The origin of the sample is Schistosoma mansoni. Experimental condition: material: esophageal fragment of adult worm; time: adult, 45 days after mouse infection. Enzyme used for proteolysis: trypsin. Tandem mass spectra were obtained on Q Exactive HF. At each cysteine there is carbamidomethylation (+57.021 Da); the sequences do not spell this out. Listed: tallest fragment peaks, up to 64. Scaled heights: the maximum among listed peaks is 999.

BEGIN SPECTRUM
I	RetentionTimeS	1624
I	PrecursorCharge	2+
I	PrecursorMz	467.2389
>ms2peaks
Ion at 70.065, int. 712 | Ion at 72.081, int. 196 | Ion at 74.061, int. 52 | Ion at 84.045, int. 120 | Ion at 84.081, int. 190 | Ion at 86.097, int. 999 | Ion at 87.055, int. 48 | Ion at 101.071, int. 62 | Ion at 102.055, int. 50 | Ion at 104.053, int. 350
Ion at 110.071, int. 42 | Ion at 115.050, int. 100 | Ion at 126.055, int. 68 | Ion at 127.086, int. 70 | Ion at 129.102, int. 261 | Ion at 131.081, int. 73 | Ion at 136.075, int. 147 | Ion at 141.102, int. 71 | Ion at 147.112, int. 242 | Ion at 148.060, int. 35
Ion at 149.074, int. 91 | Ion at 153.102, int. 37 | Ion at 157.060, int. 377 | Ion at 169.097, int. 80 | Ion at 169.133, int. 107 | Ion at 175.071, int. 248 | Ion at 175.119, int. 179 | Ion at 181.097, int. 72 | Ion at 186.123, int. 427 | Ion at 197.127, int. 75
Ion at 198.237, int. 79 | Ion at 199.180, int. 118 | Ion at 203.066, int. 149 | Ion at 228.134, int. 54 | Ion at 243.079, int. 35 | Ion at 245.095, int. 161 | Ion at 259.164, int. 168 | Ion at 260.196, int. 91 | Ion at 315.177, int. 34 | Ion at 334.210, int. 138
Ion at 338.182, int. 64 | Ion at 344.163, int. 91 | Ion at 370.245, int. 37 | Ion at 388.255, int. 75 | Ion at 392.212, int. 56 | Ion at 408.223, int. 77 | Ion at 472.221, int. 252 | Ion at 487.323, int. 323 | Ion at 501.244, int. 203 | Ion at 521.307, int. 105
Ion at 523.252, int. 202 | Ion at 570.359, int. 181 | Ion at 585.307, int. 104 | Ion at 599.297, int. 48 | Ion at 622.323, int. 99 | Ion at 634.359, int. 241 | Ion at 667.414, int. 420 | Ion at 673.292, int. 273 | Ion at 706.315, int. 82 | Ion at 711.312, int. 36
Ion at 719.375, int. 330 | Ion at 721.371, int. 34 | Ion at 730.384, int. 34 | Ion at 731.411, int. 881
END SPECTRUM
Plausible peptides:
* SDPM(+15.99)VQIK [near certain]
PTMs: oxidation on M4 | Calculated mass: 932.4637 Da | Backbone bonds with an ion: 6 of 7 | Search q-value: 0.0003 | Organism: Schistosoma mansoni | Stretches of unproven order: S1-D2
Fragment annotation: immonium L/I (86.097); y6 (731.411); immonium P (70.065); y6-CH4SO (667.414); immonium M (104.053); y4 (487.323); y1-H2O (129.102); internal-PM(+15.99)VQ (472.221); a2 (175.071); y1 (147.112); y5 (634.359); immonium V (72.081); immonium K-NH3 (84.081); y5-CH4SO (570.359); internal-PM(+15.99) (245.095); b2 (203.066); immonium Q-NH3 (84.045); internal-PM(+15.99)VQI (585.307); y2 (260.196); internal-PM(+15.99)V (344.163); y3 (388.255); immonium Q (101.071); internal-VQ (228.134); y3-H2O (370.245)